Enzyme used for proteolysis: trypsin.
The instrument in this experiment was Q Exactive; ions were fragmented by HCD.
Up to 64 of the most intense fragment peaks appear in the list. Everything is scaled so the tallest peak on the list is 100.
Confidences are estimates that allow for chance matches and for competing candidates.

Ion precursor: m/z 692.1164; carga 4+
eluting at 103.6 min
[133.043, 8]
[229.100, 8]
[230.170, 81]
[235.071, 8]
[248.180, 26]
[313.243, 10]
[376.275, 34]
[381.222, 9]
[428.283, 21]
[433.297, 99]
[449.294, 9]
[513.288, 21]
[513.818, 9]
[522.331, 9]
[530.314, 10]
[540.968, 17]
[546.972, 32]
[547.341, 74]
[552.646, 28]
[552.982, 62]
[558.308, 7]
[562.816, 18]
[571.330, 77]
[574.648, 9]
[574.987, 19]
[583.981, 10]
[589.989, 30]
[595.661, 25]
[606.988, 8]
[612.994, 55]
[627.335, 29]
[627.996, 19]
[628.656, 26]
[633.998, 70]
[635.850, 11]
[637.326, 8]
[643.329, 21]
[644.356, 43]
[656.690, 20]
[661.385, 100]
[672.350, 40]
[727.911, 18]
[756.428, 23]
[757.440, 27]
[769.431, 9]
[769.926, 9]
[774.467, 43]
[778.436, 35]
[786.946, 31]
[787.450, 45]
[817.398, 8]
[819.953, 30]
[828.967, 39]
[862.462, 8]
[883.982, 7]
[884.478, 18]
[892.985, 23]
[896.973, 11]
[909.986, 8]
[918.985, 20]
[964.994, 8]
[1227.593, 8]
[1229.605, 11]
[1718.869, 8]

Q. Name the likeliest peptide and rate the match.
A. {"(tmt)-IIREREDEIATM(ox)EC(cam)INNGK(tmt)": "very high, 99%"}

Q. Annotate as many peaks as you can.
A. [(661.385, "y4"), (433.297, "y2"), (230.170, "intact tag"), (571.330, "b7++"), (547.341, "y3"), (644.356, "y4-NH3"), (774.467, "y5"), (778.436, "b11++"), (376.275, "y1"), (627.335, "b8-NH3++"), (757.440, "y5-NH3"), (727.911, "b10++"), (562.816, "b7-NH3++"), (635.850, "b8++"), (530.314, "y3-NH3"), (513.818, "b6++"), (449.294, "b5++"), (769.926, "b11-NH3++"), (381.222, "b7+++"), (769.431, "b11-H2O++"), (133.043, "imm C(cam)")]

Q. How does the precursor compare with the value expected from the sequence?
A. Theoretical m/z = 692.1136, thus error = +4.0 ppm.